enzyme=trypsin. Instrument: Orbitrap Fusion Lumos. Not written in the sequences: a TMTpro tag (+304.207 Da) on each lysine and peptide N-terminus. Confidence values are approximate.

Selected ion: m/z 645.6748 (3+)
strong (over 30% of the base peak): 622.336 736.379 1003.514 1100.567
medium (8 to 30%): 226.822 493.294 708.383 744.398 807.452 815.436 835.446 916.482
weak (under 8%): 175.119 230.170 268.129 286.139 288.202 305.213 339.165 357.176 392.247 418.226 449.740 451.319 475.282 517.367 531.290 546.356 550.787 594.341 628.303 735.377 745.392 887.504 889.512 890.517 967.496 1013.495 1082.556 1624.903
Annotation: 175.12 [y1]; 268.13 [int. PST-H2O]; 286.14 [int. PST]; 288.20 [y2]; 305.21 [tag ion]; 339.17 [int. NEL-H2O]; 357.18 [int. NEL]; 392.25 [b1]; 449.74 [y8-H2O++]; 475.28 [b2-H2O]; 493.29 [b2]; 531.29 [y4]; 550.79 [y10++]; 594.34 [a3]; 622.34 [b3]; 628.30 [y5-NH3]; 708.38 [a4]; 736.38 [b4]; 744.40 [y6]; 807.45 [a5]; 815.44 [y7]; 835.45 [b5]; 916.48 [y8]; 1003.51 [y9]; 1082.56 [y10-H2O]; 1100.57 [y10]
Proposed peptide: STENVPSTAVNNELR, 99%
Molecular formula: C74[13C]7H136N22[15N]2O30
Calculated monoisotopic mass: 1934.0030 Da
Mass error: -0.2 ppm
Matched intensity: 88%
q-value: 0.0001
Stretches of unproven order: V10-N11, N12-E13